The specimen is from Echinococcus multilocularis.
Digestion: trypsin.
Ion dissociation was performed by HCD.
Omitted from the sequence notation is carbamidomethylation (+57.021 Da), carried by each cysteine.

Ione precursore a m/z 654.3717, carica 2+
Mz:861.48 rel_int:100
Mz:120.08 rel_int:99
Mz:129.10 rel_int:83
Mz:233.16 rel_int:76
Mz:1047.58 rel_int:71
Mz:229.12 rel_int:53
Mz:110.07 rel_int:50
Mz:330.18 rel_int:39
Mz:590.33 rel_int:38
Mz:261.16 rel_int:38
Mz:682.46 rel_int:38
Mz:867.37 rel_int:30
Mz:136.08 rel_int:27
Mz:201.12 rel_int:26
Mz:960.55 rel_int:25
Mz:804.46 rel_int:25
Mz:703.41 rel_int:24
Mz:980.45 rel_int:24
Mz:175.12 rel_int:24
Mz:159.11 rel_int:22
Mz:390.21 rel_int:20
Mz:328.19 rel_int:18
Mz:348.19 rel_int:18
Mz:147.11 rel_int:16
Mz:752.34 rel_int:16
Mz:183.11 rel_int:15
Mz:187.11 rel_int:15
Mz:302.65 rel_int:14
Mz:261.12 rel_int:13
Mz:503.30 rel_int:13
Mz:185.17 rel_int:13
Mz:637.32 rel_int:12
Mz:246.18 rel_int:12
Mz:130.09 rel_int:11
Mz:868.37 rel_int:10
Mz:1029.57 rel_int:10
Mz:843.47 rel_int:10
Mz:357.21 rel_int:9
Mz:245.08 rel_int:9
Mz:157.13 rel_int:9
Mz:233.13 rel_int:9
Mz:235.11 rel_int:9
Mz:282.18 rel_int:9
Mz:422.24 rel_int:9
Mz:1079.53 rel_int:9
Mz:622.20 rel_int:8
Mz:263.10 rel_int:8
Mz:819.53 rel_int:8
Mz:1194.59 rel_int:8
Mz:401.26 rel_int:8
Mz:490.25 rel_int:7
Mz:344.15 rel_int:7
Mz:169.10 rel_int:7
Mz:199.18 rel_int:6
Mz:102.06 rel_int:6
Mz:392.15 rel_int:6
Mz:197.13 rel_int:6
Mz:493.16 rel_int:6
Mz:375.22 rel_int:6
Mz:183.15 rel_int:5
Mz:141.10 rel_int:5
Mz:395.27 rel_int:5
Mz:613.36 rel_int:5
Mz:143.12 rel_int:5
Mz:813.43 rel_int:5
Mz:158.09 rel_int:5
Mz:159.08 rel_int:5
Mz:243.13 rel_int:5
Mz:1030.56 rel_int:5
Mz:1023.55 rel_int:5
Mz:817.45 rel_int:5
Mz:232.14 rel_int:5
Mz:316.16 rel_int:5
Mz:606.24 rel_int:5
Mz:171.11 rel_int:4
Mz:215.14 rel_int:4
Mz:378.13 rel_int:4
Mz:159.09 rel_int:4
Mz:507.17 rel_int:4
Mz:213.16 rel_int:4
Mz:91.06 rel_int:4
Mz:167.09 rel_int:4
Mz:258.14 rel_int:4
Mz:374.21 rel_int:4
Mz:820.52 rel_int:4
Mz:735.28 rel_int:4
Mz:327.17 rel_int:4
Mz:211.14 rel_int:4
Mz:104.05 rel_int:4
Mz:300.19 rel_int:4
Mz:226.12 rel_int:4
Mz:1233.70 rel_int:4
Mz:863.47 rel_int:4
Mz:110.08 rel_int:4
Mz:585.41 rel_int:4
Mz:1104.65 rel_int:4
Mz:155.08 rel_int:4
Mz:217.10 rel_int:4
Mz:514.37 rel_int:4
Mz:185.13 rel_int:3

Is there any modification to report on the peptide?
No.

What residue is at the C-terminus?
That is arginine (R).

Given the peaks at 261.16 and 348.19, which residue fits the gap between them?
Gap 87.03: serine (S), residue mass 87.03.

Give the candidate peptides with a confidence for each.
1. LFSVGTLSLGTGR: high

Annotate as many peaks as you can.
y1: 175.12
y2: 232.14
y4: 390.21
y5: 503.30
y6: 590.33
y7: 703.41
y8: 804.46
y9: 861.48
y10: 960.55
y11: 1047.58
b2: 261.16
b3: 348.19
y1-NH3: 158.09
y3-NH3: 316.16
y9-H2O: 843.47
y9-H2O^2+: 422.24
y11-H2O: 1029.57
b3-H2O: 330.18
a2: 233.16
internal-LG-CO: 143.12
internal-GT: 159.08
internal-SV-CO: 159.11
internal-SV-H2O: 169.10
internal-LG: 171.11
internal-LS-H2O: 183.11
internal-SV: 187.11
internal-TL-H2O: 197.13
internal-LS: 201.12
internal-TL: 215.14
internal-FS-H2O: 217.10
internal-FS: 235.11
internal-VGT: 258.14
imm F: 120.08
Another precursor seems to contribute: LDVLDDFDEVK/2 at m/z 654.32, with y1 147.11, b2 229.12, y2 246.18, b3 328.19, y3 375.22, y4 490.25, y5 637.32, y6 752.34, y7 867.37, y8 980.45, y9 1079.53